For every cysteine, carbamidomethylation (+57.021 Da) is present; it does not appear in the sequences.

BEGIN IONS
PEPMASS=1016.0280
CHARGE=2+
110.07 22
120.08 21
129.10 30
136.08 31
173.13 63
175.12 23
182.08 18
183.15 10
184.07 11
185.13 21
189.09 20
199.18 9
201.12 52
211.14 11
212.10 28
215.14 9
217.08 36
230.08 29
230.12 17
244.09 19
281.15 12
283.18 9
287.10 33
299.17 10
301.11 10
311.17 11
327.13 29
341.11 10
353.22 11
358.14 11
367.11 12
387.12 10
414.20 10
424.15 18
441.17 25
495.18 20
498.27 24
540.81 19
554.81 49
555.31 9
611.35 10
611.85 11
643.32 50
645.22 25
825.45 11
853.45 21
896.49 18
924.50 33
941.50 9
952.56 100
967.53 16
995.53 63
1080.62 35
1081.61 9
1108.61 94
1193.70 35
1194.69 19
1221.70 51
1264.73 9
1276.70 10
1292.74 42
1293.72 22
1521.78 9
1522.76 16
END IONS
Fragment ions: 182.08 [y1]; 281.15 [y2]; 217.08 [b2]; 643.32 [b6]; 853.45 [b8]; 924.50 [b9]; 995.53 [b10]; 498.27 [b10++]; 1108.61 [b11]; 554.81 [b11++]; 1221.70 [b12]; 611.35 [b12++]; 1292.74 [b13]; 825.45 [b17++]; 189.09 [a2]; 1080.62 [a11]; 1193.70 [a12]; 212.10 [internal GAT-H2O]; 230.12 [internal GAT]; 244.09 [internal DGA]; 287.10 [internal NDG]; 299.17 [internal LAN]; 301.11 [internal AND]; 353.22 [internal PLAA]; 358.14 [internal ANDG]; 414.20 [internal LAND]; 136.08 [imm Y]; 611.85 [b12++ iso1]
Leading candidate: SEVNGRPLAALLANDGATVY
Estimated probability: 99%
Elemental formula: C88H143N25O30
Calculated mass: 2030.0433 Da
Share of listed intensity explained: 52%
Protein's organism: Neurospora crassa
Precursor neutral mass: 2030.041 Da
Order not shown by the fragments: S1-E2, V3-R6, P7-L8, N14-A17

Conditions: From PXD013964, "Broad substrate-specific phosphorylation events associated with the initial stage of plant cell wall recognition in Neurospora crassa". The origin of the sample is Neurospora crassa. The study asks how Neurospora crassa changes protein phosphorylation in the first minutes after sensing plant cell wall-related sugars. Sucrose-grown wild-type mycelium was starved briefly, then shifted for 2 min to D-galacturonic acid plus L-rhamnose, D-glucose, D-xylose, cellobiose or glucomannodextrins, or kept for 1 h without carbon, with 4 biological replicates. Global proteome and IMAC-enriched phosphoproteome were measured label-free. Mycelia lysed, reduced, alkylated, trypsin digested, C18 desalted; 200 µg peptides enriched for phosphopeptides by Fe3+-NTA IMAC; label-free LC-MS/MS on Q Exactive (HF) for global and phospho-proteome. Sample details: strain: FGSC 2489; genotype: wild type; medium: Vogel's salts, pre-grown on 2% sucrose; treatment: cellobiose; dose: 0.5%; time: 2 minute. Enzyme: trypsin.